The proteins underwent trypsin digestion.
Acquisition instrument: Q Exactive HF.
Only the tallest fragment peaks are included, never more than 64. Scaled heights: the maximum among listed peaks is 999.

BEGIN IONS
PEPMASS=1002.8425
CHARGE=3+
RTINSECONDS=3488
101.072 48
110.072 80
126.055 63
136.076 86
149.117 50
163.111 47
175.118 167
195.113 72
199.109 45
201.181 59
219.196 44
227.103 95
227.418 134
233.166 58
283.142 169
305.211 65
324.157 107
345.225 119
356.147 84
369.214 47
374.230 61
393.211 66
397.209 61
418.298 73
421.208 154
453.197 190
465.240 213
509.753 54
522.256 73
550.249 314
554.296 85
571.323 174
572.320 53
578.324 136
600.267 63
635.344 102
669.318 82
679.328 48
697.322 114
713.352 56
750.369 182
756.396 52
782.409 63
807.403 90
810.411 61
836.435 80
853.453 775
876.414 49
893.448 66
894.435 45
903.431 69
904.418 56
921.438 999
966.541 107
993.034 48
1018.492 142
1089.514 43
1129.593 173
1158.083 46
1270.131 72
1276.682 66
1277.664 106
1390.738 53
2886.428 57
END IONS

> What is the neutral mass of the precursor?
Multiplying (m/z − 1.00728) by 3 gives a neutral mass of 3005.506 Da.

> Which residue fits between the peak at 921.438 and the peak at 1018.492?
Delta = 97.054; match: proline (P) (residue mass 97.053).

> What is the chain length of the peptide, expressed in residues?
The peptide has 24 residues.

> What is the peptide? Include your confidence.
(itraq8)-C(cam)LGN(deam)GNPPPEEFLFYLPGQPEGIR
Estimated probability: 0.90
Other candidates: -

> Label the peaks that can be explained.
- y1, 175.118
- y3, 345.225
- y5, 571.323
- y7, 756.396
- y8, 853.453
- y9, 966.541
- y10, 1129.593
- y11, 1276.682
- b1, 465.240
- b2, 578.324
- b3, 635.344
- b4, 750.369
- b5, 807.403
- b6, 921.438
- b7, 1018.492
- y5-17, 554.296
- y8-17, 836.435
- b6-18, 903.431
- b6-17, 904.418
- a6, 893.448
- PP internal, 195.113
- PE-28 internal, 199.109
- PE internal, 227.103
- PPE internal, 324.157
- PEE internal, 356.147
- PEGI internal, 397.209
- PPPE internal, 421.208
- PPEE internal, 453.197
- PPPEE internal, 550.249
- PPEEF internal, 600.267
- PPPEEF internal, 697.322
- PPEEFL internal, 713.352
- Imm-Q, 101.072
- Imm-Y, 136.076
- tag ion, 305.211

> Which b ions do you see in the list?
b1, b2, b3, b4, b5, b6 and b7.